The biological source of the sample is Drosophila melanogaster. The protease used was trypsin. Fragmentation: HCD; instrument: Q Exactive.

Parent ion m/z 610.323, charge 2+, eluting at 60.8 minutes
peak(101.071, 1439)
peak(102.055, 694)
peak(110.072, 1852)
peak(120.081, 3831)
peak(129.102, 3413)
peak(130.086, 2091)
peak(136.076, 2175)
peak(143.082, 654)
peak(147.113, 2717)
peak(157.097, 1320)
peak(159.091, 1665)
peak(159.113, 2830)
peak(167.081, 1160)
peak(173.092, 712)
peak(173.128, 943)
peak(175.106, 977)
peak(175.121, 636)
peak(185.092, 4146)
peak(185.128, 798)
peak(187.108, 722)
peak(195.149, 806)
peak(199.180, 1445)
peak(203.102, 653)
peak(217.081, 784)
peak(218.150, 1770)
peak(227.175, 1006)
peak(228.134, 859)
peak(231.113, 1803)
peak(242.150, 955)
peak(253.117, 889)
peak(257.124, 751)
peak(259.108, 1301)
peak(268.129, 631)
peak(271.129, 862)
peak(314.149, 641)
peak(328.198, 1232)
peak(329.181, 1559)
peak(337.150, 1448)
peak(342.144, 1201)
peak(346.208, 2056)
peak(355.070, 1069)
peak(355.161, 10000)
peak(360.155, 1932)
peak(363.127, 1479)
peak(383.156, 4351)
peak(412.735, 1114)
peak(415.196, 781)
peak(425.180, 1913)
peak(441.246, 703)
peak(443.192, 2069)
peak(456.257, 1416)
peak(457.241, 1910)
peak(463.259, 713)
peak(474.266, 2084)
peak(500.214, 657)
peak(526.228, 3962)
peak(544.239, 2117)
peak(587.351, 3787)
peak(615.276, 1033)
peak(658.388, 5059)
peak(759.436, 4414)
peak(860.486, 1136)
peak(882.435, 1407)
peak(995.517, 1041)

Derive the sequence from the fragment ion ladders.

The precursor appears at m/z 610.323 with charge 2+; its neutral mass is 1218.631 Da.

y ladder, starting at 19.018 for water plus a proton, read from the C-terminus:
y1 147.113: +128.095 = K
y2 218.150: +71.037 = A
y3 346.208: +128.058 = Q
y4 474.266: +128.058 = Q
y5 587.351: +113.085 = L/I
y6 658.388: +71.037 = A
y7 759.436: +101.048 = T
y8 860.486: +101.050 = T
The whole peptide (MH+) lies 359.15 above the last y ion, matching an unassigned stretch

Reading from the N-terminal end, the b series starts at a proton (1.007):
b2 259.108: +258.101 = possibly E + E
b3 360.155: +101.047 = T

Sequence with mass gaps: <258.101>TTTALQQAK. Read L as L or I.

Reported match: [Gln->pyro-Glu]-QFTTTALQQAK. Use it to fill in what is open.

- [Gln->pyro-Glu]-QF: calculated 258.100, observed 258.101
Its calculated mass is 1218.624 Da, and the precursor gives 1218.631.

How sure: high
Fragment ions:
- 101.07: imm. Q
- 120.08: imm. F
- 129.10: y1-H2O
- 130.09: y1-NH3
- 147.11: y1
- 218.15: y2
- 231.11: a2
- 259.11: b2
- 328.20: y3-H2O
- 329.18: y3-NH3
- 342.14: b3-H2O
- 346.21: y3
- 360.16: b3
- 441.25: ALQQ internal
- 443.19: b4-H2O
- 456.26: y4-H2O
- 457.24: y4-NH3
- 474.27: y4
- 544.24: b5-H2O
- 587.35: y5
- 615.28: b6-H2O
- 658.39: y6
- 759.44: y7
- 860.49: y8